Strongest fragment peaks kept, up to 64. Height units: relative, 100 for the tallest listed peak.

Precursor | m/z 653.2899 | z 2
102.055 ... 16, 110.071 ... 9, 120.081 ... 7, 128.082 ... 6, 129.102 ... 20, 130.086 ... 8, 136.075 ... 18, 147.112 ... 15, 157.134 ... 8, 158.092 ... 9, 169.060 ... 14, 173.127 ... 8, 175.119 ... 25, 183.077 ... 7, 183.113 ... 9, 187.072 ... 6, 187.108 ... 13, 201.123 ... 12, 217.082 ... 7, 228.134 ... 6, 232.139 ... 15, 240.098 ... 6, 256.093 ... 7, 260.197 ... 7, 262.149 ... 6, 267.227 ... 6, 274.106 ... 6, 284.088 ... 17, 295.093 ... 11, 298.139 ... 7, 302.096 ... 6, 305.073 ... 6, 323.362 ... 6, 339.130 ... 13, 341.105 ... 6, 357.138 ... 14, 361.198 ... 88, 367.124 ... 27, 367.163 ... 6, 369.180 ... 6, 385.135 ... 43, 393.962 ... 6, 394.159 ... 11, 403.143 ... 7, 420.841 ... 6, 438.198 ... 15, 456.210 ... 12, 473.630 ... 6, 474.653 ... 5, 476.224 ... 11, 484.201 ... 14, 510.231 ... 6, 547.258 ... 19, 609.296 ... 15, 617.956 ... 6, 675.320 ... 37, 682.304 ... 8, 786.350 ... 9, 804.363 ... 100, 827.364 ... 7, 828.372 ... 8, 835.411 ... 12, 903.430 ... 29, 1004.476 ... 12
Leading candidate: EGDTVEQADWR
How sure: almost certain
Calculated monoisotopic mass: 1304.5633 Da
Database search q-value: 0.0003
Order not fixed by the main ion series: E1-G2
Marked peaks: y6 804.363, y2 361.198, b4-H2O 385.135, y5 675.320, y7 903.430, y1 175.119, y4 547.258, b3-H2O 284.088, a1 102.055, b5-H2O 484.201, b2-H2O 169.060, y8 1004.476, int(TV) 201.123, y3 476.224, int(TV-H2O) 183.113, y1-NH3 158.092, y6-H2O 786.350, int(TV-CO) 173.127, int(DT) 217.082, b4 403.143, b2 187.072, b3 302.096, a3 274.106

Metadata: Source species: Marchantia polymorpha. Digestion of the proteins employed trypsin. Setup: Q Exactive Plus, HCD.